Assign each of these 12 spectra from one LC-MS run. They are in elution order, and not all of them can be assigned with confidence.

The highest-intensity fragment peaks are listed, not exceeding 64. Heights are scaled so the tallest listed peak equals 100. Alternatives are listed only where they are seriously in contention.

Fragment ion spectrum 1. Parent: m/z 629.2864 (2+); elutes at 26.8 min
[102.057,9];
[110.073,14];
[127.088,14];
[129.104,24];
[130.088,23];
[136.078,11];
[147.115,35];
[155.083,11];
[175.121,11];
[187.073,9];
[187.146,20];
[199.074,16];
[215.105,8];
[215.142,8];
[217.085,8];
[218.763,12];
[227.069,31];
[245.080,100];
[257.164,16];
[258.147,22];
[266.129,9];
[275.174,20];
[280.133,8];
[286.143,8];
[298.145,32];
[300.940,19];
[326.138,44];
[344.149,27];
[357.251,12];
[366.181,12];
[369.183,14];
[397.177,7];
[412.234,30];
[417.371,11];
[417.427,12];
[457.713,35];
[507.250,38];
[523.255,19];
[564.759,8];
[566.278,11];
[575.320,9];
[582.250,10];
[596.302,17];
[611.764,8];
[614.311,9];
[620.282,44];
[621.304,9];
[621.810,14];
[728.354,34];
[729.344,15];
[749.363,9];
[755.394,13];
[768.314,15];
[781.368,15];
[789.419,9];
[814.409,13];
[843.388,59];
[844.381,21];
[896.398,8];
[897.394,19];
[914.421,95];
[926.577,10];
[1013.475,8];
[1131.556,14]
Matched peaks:
ion	m/z
y_1	147.12
y_2	275.17
y_3	412.23
y_4	614.31
y_5	728.35
y_6	843.39
y_7	914.42
y_7²⁺	457.71
y_8²⁺	507.25
y_9²⁺	564.76
b_2	245.08
b_3	344.15
y_1-H2O	129.10
y_1-NH3	130.09
y_2-H2O	257.16
y_2-NH3	258.15
y_4-H2O	596.30
y_7-NH3	897.39
b_2-H2O	227.07
b_3-H2O	326.14
b_4-H2O	397.18
a_1	102.06
a_2	217.09
parent-H2O²⁺	620.28
int(AD)	187.07
int(DV)	215.11
int(HQ)	266.13
int(DVA)	286.14
int(NW(ox)HQ)	582.25
immonium H	110.07
Peptide matches:
1. EDVADNW(ox)HQK: more likely than not, 75%

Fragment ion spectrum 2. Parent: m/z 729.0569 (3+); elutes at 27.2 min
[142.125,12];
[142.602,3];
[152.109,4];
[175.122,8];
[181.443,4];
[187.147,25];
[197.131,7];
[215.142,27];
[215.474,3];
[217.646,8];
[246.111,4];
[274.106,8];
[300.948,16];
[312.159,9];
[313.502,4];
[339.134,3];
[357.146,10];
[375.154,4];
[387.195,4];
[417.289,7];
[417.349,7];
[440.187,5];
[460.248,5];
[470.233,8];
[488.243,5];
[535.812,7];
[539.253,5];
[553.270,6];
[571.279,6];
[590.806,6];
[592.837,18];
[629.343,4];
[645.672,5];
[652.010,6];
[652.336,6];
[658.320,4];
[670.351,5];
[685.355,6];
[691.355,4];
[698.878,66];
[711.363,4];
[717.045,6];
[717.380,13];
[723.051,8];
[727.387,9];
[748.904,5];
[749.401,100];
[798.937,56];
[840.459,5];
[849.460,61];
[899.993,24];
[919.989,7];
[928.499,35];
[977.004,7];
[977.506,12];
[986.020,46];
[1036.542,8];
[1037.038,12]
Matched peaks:
ion	m/z
y_1	175.12
y_10²⁺	535.81
y_11²⁺	592.84
y_13²⁺	698.88
y_14²⁺	749.40
y_15²⁺	798.94
y_16²⁺	849.46
y_17²⁺	899.99
y_18²⁺	928.50
y_19²⁺	986.02
y_20²⁺	1036.54
b_2	215.14
b_4	387.20
b_5	488.24
y_16-H2O²⁺	840.46
y_18-NH3²⁺	919.99
y_19-H2O²⁺	977.00
y_19-NH3²⁺	977.51
b_2-H2O	197.13
b_3-H2O	312.16
b_5-H2O	470.23
b_6-H2O	571.28
b_7-H2O	670.35
a_2	187.15
a_5	460.25
parent-H2O³⁺	723.05
int(TDG)	274.11
int(TDGT)	375.15
y_20²⁺ iso1	1037.04
Peptide matches:
1. LTDGTTVTPN(deam)NTASRPSKPAR: highly likely, 90%
2. LTDGTTVTPNN(deam)TASRPSKPAR: less likely, 5%
Matched intensity: 77%

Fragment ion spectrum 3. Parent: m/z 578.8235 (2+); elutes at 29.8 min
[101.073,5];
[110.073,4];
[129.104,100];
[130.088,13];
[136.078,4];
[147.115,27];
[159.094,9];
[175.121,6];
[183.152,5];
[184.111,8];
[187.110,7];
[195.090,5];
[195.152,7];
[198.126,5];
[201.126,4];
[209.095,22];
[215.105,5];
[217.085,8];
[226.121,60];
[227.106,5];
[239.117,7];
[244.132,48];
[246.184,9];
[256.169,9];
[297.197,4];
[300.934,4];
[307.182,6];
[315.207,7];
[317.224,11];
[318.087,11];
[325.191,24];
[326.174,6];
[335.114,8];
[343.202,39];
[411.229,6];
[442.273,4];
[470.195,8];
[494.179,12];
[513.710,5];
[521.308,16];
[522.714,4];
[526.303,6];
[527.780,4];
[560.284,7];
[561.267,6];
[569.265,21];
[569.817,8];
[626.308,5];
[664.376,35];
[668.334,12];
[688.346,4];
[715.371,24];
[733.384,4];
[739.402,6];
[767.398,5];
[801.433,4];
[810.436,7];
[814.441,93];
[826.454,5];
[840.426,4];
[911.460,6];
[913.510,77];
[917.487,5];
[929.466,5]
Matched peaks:
ion	m/z
y_1	147.12
y_2	246.18
y_3	317.22
y_7	715.37
y_8	814.44
y_9	913.51
y_10²⁺	521.31
b_2	244.13
b_3	343.20
b_4	442.27
b_8	840.43
b_9	911.46
y_1-H2O	129.10
y_1-NH3	130.09
b_2-H2O	226.12
b_2-NH3	227.11
b_3-H2O	325.19
b_3-NH3	326.17
a_3	315.21
parent-H2O²⁺	569.82
Peptide matches:
1. DKVVD(-h2o)ATEAVK: less likely, 35%
2. DKVVDAT(-h2o)EAVK: less likely, 30%
3. DKVVDATE(-h2o)AVK: less likely, 25%

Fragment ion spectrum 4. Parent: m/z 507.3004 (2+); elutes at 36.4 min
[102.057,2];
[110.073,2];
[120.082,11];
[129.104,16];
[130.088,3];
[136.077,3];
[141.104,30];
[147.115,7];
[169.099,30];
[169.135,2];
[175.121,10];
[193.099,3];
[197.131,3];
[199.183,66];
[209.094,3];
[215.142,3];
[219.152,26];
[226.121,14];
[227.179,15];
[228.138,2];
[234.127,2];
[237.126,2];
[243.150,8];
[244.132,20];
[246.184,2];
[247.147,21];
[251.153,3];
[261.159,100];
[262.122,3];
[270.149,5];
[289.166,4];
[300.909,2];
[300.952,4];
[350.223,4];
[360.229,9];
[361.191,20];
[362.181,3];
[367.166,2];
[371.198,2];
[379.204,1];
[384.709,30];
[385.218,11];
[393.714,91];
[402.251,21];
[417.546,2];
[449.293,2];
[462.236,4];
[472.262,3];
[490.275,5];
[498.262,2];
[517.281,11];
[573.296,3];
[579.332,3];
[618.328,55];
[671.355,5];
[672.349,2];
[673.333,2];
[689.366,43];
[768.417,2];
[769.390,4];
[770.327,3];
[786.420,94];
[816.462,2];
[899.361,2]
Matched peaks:
ion	m/z
y_1	175.12
y_2	289.17
y_3	402.25
y_4	517.28
y_5	618.33
y_6	689.37
y_7	786.42
y_7²⁺	393.71
b_2	227.18
y_6-H2O	671.36
y_7-H2O	768.42
y_7-NH3	769.39
y_7-H2O²⁺	384.71
a_2	199.18
int(PA-CO)	141.10
int(PA)	169.10
int(IN)	228.14
int(PAT)	270.15
int(PATDI)	498.26
Peptide matches:
1. IIPATDINR at M+1: almost certain, 99%
Matched intensity: 60%

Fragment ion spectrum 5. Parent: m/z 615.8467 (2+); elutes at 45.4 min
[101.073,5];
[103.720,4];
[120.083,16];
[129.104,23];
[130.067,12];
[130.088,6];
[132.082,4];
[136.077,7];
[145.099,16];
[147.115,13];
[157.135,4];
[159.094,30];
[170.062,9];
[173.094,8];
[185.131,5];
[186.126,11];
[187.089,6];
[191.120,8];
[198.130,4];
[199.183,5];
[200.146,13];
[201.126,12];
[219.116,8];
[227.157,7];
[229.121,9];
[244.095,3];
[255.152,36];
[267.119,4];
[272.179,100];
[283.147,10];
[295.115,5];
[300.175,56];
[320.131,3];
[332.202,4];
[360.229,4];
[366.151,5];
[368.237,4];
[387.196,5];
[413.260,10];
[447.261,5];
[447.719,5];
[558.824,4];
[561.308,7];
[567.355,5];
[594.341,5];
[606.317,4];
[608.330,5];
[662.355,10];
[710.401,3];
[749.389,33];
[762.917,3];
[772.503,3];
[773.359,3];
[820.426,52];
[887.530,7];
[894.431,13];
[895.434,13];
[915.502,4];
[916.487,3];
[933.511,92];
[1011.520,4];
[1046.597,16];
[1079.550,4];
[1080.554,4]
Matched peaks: no ion series assigned
Peptide matches: none found

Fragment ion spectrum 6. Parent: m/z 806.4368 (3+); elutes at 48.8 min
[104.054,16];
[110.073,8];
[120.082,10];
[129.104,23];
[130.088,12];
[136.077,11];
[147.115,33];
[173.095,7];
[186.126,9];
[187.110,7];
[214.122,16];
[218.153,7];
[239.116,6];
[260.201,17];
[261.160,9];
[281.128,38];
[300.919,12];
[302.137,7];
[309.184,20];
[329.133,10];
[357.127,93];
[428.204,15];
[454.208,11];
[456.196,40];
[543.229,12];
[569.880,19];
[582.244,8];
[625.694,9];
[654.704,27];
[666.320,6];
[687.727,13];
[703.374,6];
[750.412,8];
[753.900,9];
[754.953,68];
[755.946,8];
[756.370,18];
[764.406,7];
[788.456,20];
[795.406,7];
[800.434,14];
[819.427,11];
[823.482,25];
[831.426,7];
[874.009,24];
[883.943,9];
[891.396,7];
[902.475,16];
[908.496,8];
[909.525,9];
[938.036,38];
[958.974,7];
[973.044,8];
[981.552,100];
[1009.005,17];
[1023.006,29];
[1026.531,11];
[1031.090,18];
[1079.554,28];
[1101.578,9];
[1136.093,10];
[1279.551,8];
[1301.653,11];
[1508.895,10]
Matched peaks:
ion	m/z
y_1	147.12
y_2	260.20
y_10²⁺	569.88
y_14	1508.90
y_14²⁺	754.95
y_15²⁺	823.48
y_16²⁺	874.01
y_17²⁺	909.53
y_18²⁺	938.04
y_19²⁺	981.55
y_20²⁺	1031.09
y_22³⁺	750.41
b_4	357.13
b_5	456.20
b_6	543.23
b_14	1279.55
b_20²⁺	958.97
b_21²⁺	1023.01
b_22²⁺	1079.55
b_23²⁺	1136.09
y_1-H2O	129.10
y_1-NH3	130.09
y_19-NH3²⁺	973.04
b_7-H2O	582.24
b_10-H2O	891.40
a_4	329.13
a_5	428.20
parent-H2O³⁺	800.43
int(AT)	173.10
int(VS)	187.11
int(TH)	239.12
immonium M	104.05
immonium H	110.07
Peptide matches:
1. AD(-h2o)GMVSGATHPTGDTVRPALQIIK: highly likely, 85%
Matched intensity: 66%

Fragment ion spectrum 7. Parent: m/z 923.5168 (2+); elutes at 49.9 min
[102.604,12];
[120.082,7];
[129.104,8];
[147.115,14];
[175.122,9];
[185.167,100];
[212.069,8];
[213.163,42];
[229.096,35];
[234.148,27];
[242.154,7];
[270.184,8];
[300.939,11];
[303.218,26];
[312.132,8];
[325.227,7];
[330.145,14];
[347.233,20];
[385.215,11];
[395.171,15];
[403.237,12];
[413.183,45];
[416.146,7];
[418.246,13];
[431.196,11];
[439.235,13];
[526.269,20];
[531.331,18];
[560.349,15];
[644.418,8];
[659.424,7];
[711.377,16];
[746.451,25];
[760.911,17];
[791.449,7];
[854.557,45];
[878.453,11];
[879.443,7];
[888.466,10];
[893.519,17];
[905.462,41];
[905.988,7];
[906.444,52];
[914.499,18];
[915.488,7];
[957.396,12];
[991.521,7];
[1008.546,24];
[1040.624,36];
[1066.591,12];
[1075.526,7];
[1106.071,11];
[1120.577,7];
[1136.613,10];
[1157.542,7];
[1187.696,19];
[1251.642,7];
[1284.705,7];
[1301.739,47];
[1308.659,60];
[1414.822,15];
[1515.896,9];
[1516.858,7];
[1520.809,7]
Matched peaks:
ion	m/z
y_1	147.12
y_2	303.22
y_3	418.25
y_4	531.33
y_5	644.42
y_7	854.56
y_9	1040.62
y_10	1187.70
y_11	1301.74
y_12	1414.82
b_2	229.10
b_3	330.15
b_4	431.20
y_1-H2O	129.10
y_11-NH3	1284.71
b_2-NH3	212.07
b_3-H2O	312.13
b_4-H2O	413.18
b_5-H2O	526.27
parent-NH3²⁺	914.50
immonium F	120.08
Peptide matches:
1. NNTTINFGEPIIIDRK at M+1: highly likely, 90%
Matched intensity: 37%

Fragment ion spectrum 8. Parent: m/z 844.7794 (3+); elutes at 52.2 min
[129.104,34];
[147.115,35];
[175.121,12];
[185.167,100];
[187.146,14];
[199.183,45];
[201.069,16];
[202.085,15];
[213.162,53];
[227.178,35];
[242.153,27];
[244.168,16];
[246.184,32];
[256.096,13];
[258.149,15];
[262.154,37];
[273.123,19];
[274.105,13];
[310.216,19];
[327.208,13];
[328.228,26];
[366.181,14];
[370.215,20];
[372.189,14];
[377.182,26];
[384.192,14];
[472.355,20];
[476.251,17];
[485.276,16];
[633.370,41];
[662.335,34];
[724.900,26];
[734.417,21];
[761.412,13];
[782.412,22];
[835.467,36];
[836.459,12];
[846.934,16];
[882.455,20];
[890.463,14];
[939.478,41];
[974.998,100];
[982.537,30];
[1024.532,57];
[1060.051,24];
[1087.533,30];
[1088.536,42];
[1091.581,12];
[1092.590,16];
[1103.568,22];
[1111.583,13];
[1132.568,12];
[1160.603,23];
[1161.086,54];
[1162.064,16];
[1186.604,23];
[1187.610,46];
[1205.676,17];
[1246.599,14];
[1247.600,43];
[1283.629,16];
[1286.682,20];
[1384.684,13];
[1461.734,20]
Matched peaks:
ion	m/z
y_1	147.12
y_2	246.18
y_4	472.36
y_12²⁺	724.90
y_13²⁺	782.41
y_14²⁺	846.93
y_15²⁺	882.46
y_16²⁺	939.48
y_17²⁺	975.00
y_18²⁺	1024.53
y_19²⁺	1060.05
y_20²⁺	1103.57
b_2	213.16
b_3	327.21
b_5	485.28
b_20²⁺	1087.53
y_1-H2O	129.10
a_2	185.17
int(AVA)	242.15
int(SAV)	258.15
int(NSA)	273.12
Peptide matches:
1. VLNSAVANAEN(deam)NFSLDREDLIVK: highly likely, 90%
2. VLNSAVANAENN(deam)FSLDREDLIVK: less likely, 5%
Matched intensity: 43%

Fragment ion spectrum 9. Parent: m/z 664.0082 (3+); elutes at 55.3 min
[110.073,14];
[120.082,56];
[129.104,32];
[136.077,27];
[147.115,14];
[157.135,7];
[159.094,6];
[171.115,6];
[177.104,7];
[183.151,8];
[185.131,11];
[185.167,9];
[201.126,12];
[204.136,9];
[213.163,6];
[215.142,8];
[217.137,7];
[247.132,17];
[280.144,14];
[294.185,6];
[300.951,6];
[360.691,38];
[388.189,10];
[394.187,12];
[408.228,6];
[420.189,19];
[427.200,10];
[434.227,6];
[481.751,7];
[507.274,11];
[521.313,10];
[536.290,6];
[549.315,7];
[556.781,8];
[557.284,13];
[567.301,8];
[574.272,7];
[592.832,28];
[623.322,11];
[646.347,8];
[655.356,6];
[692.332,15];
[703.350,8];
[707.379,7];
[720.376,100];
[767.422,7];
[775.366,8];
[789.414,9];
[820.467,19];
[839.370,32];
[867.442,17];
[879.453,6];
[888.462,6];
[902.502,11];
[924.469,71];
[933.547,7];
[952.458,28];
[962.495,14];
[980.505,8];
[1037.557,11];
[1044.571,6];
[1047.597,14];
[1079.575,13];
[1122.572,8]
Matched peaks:
ion	m/z
y_1	147.12
y_2	294.19
y_4	536.29
y_5	623.32
y_6	720.38
y_6²⁺	360.69
y_7	867.44
y_7²⁺	434.23
y_8	924.47
y_9	1037.56
b_6	692.33
b_7	839.37
b_7²⁺	420.19
b_8	952.46
b_10	1122.57
y_1-H2O	129.10
y_6-NH3	703.35
b_7-CH4SO	775.37
b_8-CH4SO	888.46
int(GL)	171.12
int(PSNQ)	427.20
int(PSNQF)	574.27
immonium F	120.08
immonium Y	136.08
Peptide matches:
1. YKDDGLM(ox)ILGFPSNQFK at M+1: almost certain, 99%
Matched intensity: 58%

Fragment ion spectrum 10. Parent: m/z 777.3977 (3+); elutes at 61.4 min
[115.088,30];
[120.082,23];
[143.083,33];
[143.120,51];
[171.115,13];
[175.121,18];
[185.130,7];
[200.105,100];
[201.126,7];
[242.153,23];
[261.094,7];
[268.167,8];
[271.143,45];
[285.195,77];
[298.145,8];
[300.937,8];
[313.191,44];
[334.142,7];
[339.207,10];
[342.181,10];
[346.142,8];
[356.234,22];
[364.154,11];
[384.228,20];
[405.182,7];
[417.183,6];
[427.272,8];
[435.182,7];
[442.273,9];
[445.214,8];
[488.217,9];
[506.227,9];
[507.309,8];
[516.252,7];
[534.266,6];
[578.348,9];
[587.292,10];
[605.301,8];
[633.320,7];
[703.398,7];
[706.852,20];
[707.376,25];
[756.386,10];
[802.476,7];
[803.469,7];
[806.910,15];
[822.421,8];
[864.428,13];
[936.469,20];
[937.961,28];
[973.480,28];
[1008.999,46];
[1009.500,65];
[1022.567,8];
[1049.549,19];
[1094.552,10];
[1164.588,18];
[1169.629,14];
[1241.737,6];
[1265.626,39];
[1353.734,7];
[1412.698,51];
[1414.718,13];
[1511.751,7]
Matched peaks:
ion	m/z
y_1	175.12
y_4	507.31
y_5	578.35
y_7	822.42
y_8	936.47
y_9	1049.55
y_10	1164.59
y_11	1265.63
y_11²⁺	633.32
y_12	1412.70
y_12²⁺	706.85
y_13²⁺	756.39
y_14²⁺	806.91
y_15²⁺	864.43
y_16²⁺	937.96
y_17²⁺	973.48
y_18²⁺	1009.00
b_2	143.08
b_3	200.11
b_4	313.19
b_5	384.23
a_2	115.09
a_4	285.20
a_5	356.23
int(GI-CO)	143.12
int(GI)	171.12
int(IA)	185.13
int(TV)	201.13
int(AGI)	242.15
int(AFD)	334.14
int(FDT-H2O)	346.14
int(FDT)	364.15
int(AAFD)	405.18
immonium F	120.08
y_18²⁺ iso1	1009.50
Peptide matches:
1. AAGIAAFDTVFTDLNDEAGFKR at M+1: almost certain, 99%
Matched intensity: 75%

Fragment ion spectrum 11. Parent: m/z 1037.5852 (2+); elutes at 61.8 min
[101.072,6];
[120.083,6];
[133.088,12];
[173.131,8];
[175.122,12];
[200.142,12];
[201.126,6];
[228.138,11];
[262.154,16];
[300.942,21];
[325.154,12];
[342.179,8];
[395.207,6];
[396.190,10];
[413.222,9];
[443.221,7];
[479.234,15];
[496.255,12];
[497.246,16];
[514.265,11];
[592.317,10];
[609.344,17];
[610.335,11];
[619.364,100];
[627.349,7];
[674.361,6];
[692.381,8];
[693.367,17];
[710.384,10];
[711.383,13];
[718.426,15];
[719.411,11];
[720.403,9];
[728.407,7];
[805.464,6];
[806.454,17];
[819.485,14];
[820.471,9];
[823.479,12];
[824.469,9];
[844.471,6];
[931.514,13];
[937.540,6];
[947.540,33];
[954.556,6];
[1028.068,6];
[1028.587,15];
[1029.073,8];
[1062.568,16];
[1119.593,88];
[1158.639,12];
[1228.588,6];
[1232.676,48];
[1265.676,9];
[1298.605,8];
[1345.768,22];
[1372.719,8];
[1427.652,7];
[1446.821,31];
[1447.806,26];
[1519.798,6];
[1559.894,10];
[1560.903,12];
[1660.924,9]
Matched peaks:
ion	m/z
y_1	175.12
y_2	262.15
y_5	619.36
y_6	718.43
y_7	819.49
y_9	947.54
y_10	1062.57
y_11	1119.59
y_12	1232.68
y_13	1345.77
y_14	1446.82
y_15	1559.89
y_16	1660.92
b_2	228.14
b_3	342.18
b_4	413.22
b_5	514.27
b_6	627.35
b_7	728.41
b_9	954.56
b_3-NH3	325.15
b_4-H2O	395.21
b_4-NH3	396.19
b_5-H2O	496.26
b_5-NH3	497.25
b_6-H2O	609.34
b_6-NH3	610.34
b_7-H2O	710.38
b_7-NH3	711.38
b_8-H2O	823.48
b_8-NH3	824.47
b_9-NH3	937.54
a_1	101.07
a_2	200.14
parent-H2O²⁺	1028.07
parent-NH3²⁺	1028.59
int(TV-CO)	173.13
int(TV)	201.13
immonium F	120.08
y_15 iso1	1560.90
Peptide matches:
1. QVNATLTLLGDGATVPFISR at M+1: almost certain, 99%
Matched intensity: 73%

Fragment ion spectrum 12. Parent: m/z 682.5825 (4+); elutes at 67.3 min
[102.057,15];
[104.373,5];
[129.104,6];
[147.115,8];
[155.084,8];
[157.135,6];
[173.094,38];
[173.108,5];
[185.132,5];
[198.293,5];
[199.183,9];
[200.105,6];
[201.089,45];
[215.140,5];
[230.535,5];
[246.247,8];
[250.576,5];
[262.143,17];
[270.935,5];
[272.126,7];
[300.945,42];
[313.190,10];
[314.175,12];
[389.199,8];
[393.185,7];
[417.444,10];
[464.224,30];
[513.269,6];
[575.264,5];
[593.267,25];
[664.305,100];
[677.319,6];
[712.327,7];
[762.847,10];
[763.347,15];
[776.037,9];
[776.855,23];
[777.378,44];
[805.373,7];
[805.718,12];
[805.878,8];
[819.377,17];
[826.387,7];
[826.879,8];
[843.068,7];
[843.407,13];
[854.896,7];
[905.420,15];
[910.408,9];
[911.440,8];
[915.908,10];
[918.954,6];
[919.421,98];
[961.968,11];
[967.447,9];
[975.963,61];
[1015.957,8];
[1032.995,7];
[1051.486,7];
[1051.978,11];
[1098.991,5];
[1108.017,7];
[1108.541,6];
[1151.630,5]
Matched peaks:
ion	m/z
y_1	147.12
y_2	262.14
y_3	393.19
y_4	464.22
y_5	593.27
y_6	664.31
y_7	777.38
y_7²⁺	389.20
y_17²⁺	915.91
y_19²⁺	1015.96
y_20²⁺	1051.49
y_21²⁺	1108.02
b_2	201.09
b_3	314.18
b_5	513.27
y_1-H2O	129.10
y_5-H2O	575.26
a_2	173.09
int(AEA)	272.13
int(IAQ)	313.19
immonium E	102.06
Peptide matches:
1. AEIAQIASISASNEEVGELIAEAMDK with a calcium ion in place of two protons (+37.947 Da) (unlocalised): highly likely, 90%

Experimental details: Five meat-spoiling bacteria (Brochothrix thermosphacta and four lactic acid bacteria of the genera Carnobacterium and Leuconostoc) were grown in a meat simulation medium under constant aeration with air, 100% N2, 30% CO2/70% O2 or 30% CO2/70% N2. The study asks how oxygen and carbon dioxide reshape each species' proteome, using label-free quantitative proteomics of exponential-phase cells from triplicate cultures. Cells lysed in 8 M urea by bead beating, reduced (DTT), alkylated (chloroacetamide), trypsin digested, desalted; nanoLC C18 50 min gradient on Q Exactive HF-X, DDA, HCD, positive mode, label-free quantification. Sample conditions: material: bacterial cells; medium: meat simulation medium; time: exponential growth phase. Protein cleavage by trypsin. These are HCD spectra acquired on Q Exactive HF-X.